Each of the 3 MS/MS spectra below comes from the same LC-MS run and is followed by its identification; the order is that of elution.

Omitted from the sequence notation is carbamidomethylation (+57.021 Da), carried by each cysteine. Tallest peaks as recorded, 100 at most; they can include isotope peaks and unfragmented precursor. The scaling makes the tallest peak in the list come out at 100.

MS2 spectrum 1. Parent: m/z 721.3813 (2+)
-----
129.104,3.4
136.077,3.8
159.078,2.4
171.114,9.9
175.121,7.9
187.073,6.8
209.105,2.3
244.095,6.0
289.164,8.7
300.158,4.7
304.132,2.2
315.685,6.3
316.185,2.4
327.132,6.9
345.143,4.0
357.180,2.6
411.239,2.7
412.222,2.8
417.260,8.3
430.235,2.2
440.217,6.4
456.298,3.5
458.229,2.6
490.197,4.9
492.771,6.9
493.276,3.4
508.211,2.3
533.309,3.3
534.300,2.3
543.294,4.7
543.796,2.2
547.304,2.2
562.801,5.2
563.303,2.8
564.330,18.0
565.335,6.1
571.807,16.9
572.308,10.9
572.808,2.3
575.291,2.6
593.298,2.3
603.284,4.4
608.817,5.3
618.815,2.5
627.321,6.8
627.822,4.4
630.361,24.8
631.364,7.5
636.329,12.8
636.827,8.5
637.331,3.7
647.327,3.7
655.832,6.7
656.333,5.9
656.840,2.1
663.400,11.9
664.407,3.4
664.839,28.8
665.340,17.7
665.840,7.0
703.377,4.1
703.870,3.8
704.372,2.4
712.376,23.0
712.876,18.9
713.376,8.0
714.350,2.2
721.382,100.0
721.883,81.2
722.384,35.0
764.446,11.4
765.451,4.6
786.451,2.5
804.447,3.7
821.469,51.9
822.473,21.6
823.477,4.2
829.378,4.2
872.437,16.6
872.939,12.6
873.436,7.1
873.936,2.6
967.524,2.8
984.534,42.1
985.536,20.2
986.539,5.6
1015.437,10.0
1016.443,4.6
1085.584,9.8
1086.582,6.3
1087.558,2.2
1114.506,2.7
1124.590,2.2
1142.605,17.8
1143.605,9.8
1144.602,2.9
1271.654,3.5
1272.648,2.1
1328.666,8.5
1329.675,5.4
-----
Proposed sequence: IGEGTYGQVYKAR
ID confidence: 99%
Error: +8.3 ppm
Observed mass: 1440.748 Da
Assignments: 136.08 -> immonium Y | 159.08 -> GT internal | 171.11 -> b2 | 175.12 -> y1 | 187.07 -> GE internal | 244.10 -> GEG internal | 300.16 -> b3 | 345.14 -> GEGT internal | 357.18 -> b4 | 411.24 -> y7++ | 430.24 -> a5 | 440.22 -> b5-H2O | 458.23 -> b5 | 492.77 -> y8++ | 493.28 -> y8++ isotope | 543.29 -> y9++ | 543.80 -> y9++ isotope | 562.80 -> y10-H2O++ | 563.30 -> y10-H2O++ isotope | 571.81 -> y10++ | 572.31 -> y10++ isotope | 572.81 -> y10++ 2nd isotope | 603.28 -> b6-H2O | 627.32 -> y11-H2O++ | 627.82 -> y11-H2O++ isotope | 636.33 -> y11++ | 636.83 -> y11++ isotope | 637.33 -> y11++ 2nd isotope | 655.83 -> y12-H2O++ | 656.33 -> y12-H2O++ isotope | 656.84 -> y12-H2O++ 2nd isotope | 664.84 -> y12++ | 665.34 -> y12++ isotope | 665.84 -> y12++ 2nd isotope | 712.38 -> prec-H2O++ | 712.88 -> prec-H2O++ isotope | 713.38 -> prec-H2O++ 2nd isotope | 721.38 -> prec++ | 721.88 -> prec++ isotope | 722.38 -> prec++ 2nd isotope | 764.45 -> y6 | 765.45 -> y6 isotope | 804.45 -> y7-NH3 | 821.47 -> y7 | 822.47 -> y7 isotope | 823.48 -> y7 2nd isotope | 984.53 -> y8 | 985.54 -> y8 isotope | 986.54 -> y8 2nd isotope | 1085.58 -> y9 | 1086.58 -> y9 isotope | 1124.59 -> y10-H2O | 1142.61 -> y10 | 1143.61 -> y10 isotope | 1144.60 -> y10 2nd isotope | 1271.65 -> y11 | 1272.65 -> y11 isotope | 1328.67 -> y12 | 1329.68 -> y12 isotope

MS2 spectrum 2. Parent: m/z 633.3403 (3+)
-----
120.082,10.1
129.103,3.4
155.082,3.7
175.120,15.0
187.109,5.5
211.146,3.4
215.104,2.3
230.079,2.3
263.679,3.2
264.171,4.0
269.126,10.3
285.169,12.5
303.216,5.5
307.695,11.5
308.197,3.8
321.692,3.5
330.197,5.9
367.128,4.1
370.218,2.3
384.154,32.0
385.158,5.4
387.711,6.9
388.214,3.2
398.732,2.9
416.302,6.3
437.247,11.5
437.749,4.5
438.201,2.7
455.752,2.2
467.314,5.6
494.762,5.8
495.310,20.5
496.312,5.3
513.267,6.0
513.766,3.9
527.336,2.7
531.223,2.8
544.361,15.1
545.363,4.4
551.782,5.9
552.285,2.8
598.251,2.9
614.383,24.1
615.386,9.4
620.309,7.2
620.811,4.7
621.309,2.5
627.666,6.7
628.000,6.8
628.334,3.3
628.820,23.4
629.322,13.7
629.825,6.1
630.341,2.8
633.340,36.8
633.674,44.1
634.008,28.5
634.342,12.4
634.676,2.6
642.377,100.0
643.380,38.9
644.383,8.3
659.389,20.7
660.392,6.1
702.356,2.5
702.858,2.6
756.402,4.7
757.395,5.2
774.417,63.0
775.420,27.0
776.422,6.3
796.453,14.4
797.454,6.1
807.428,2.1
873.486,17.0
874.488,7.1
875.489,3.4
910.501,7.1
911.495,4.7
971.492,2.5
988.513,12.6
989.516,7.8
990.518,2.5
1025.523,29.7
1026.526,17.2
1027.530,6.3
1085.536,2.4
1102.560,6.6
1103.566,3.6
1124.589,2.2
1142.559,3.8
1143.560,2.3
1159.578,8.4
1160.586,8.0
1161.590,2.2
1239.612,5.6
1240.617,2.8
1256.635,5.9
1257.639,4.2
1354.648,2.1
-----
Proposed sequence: AGRPLFPGNDVDDQLKR
ID confidence: 99%
Error: +9.7 ppm
Observed mass: 1896.999 Da
Assignments: 120.08 -> immonium F | 155.08 -> PG internal | 175.12 -> y1 | 187.11 -> DV-CO internal | 211.15 -> PL internal | 215.10 -> DV internal | 230.08 -> ND internal | 264.17 -> y4-NH3++ | 269.13 -> PGN internal | 285.17 -> b3 | 303.22 -> y2 | 321.69 -> b6++ | 330.20 -> y5++ | 370.22 -> b7++ | 384.15 -> PGND internal | 385.16 -> PGND internal isotope | 387.71 -> y6++ | 388.21 -> y6++ isotope | 398.73 -> b8++ | 416.30 -> y3 | 437.25 -> y7++ | 437.75 -> y7++ isotope | 455.75 -> b9++ | 467.31 -> a5 | 494.76 -> y8++ | 495.31 -> b5 | 496.31 -> b5 isotope | 513.27 -> b10++ | 513.77 -> b10++ isotope | 527.34 -> y4-NH3 | 544.36 -> y4 | 545.36 -> y4 isotope | 551.78 -> y9++ | 552.29 -> y9++ isotope | 598.25 -> PGNDVD internal | 614.38 -> a6 | 615.39 -> a6 isotope | 620.31 -> b12++ | 620.81 -> b12++ isotope | 621.31 -> b12++ 2nd isotope | 627.67 -> prec-NH3+++ | 628.00 -> prec-NH3+++ isotope | 628.33 -> prec-NH3+++ 2nd isotope | 628.82 -> y11++ | 629.32 -> y11++ isotope | 629.83 -> y11++ 2nd isotope | 633.34 -> prec+++ | 633.67 -> prec+++ isotope | 634.01 -> prec+++ 2nd isotope | 634.34 -> prec+++ 3rd isotope | 642.38 -> b6 | 643.38 -> b6 isotope | 644.38 -> b6 2nd isotope | 659.39 -> y5 | 660.39 -> y5 isotope | 702.36 -> y12++ | 702.86 -> y12++ isotope | 756.40 -> y6-H2O | 757.40 -> y6-NH3 | 774.42 -> y6 | 775.42 -> y6 isotope | 776.42 -> y6 2nd isotope | 796.45 -> b8 | 797.45 -> b8 isotope | 807.43 -> y14++ | 873.49 -> y7 | 874.49 -> y7 isotope | 875.49 -> y7 2nd isotope | 910.50 -> b9 | 971.49 -> y8-NH3 | 988.51 -> y8 | 989.52 -> y8 isotope | 990.52 -> y8 2nd isotope | 1025.52 -> b10 | 1026.53 -> b10 isotope | 1027.53 -> b10 2nd isotope | 1085.54 -> y9-NH3 | 1102.56 -> y9 | 1103.57 -> y9 isotope | 1124.59 -> b11 | 1142.56 -> y10-NH3 | 1143.56 -> y10-NH3 isotope | 1159.58 -> y10 | 1160.59 -> y10 isotope | 1161.59 -> y10 2nd isotope | 1239.61 -> b12 | 1240.62 -> b12 isotope | 1256.64 -> y11 | 1257.64 -> y11 isotope | 1354.65 -> b13

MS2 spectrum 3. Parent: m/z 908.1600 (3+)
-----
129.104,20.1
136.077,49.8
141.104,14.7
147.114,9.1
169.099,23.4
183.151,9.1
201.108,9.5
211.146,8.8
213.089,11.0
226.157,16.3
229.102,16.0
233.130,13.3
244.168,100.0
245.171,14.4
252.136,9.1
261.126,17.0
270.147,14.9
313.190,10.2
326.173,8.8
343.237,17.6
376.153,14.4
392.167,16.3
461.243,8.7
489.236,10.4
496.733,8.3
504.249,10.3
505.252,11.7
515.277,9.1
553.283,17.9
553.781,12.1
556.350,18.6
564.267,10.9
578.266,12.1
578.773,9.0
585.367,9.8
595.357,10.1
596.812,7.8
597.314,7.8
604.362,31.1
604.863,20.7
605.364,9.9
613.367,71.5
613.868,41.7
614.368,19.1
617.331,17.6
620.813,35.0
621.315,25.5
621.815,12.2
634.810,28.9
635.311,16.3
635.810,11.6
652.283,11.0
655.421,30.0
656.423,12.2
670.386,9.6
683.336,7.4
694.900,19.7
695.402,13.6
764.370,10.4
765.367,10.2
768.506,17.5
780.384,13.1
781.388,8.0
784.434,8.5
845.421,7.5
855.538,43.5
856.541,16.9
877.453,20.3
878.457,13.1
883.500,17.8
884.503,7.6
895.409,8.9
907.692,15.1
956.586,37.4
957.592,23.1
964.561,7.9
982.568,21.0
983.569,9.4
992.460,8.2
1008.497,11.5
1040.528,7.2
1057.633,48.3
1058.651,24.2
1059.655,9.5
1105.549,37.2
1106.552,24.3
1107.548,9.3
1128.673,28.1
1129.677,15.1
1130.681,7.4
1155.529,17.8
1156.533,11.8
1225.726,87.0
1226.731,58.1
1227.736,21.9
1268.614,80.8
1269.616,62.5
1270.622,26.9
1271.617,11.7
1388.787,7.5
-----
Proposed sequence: TKLPDYKPYPMYPATTSLVNVVPK
ID confidence: 99%
Error: +4.8 ppm
Observed mass: 2721.458 Da
Assignments: 129.10 -> y1-H2O | 136.08 -> immonium Y | 147.11 -> y1 | 226.16 -> y2-H2O | 244.17 -> y2 | 245.17 -> y2 isotope | 252.14 -> PAT-H2O internal | 270.15 -> PAT internal | 313.19 -> VNV internal | 326.17 -> LPD internal | 343.24 -> b3 | 376.15 -> PDY internal | 392.17 -> YPM internal | 489.24 -> LPDY internal | 504.25 -> PDYK internal | 556.35 -> y5 | 604.36 -> y12-H2O++ | 604.86 -> y12-H2O++ isotope | 605.36 -> y12-H2O++ 2nd isotope | 613.37 -> y12++ | 613.87 -> y12++ isotope | 614.37 -> y12++ 2nd isotope | 652.28 -> PYPMY internal | 655.42 -> y6 | 656.42 -> y6 isotope | 694.90 -> y13++ | 695.40 -> y13++ isotope | 764.37 -> PDYKPY internal | 765.37 -> PDYKPY internal isotope | 768.51 -> y7 | 855.54 -> y8 | 856.54 -> y8 isotope | 956.59 -> y9 | 957.59 -> y9 isotope | 1057.63 -> y10 | 1128.67 -> y11 | 1129.68 -> y11 isotope | 1130.68 -> y11 2nd isotope | 1225.73 -> y12 | 1226.73 -> y12 isotope | 1227.74 -> y12 2nd isotope | 1388.79 -> y13

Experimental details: Sample from Homo sapiens. Fragment ions were generated by HCD.